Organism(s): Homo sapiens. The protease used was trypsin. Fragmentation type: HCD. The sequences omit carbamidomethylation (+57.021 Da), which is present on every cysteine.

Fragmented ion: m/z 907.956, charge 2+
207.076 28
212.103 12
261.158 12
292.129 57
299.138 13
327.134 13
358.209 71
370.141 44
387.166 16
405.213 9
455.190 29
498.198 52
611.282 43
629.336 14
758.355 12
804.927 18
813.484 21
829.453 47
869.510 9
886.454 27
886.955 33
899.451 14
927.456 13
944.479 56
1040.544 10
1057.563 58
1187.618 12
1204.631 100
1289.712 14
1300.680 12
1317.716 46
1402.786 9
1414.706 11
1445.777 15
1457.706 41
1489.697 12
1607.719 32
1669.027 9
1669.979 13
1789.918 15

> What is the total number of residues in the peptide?
Residue count: 14.

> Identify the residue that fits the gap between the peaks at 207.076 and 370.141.
The gap amounts to 163.065; the matching residue is tyrosine (Y) at residue mass 163.063.

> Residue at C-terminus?
K, lysine.

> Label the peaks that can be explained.
207.076 is b1 | 212.103 is PN internal | 261.158 is y2 | 292.129 is YQ internal | 358.209 is y3 | 370.141 is b2 | 405.213 is YQL internal | 498.198 is b3 | 611.282 is b4 | 629.336 is y5 | 758.355 is b5 | 804.927 is y13²⁺ | 829.453 is y7 | 899.451 is precursor-NH3²⁺ | 927.456 is y8-NH3 | 944.479 is y8 | 1040.544 is y9-NH3 | 1057.563 is y9 | 1204.631 is y10 | 1300.680 is y11-NH3 | 1317.716 is y11 | 1445.777 is y12 | 1457.706 is b11

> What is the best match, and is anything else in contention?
{"[Carbamyl]-YYQLFLDSLRDPNK": "high"}

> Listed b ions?
b1, b2, b3, b4, b5 and b11.

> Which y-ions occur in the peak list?
y2, y3, y5, y7, y8, y9, y10, y11, y12 and y13.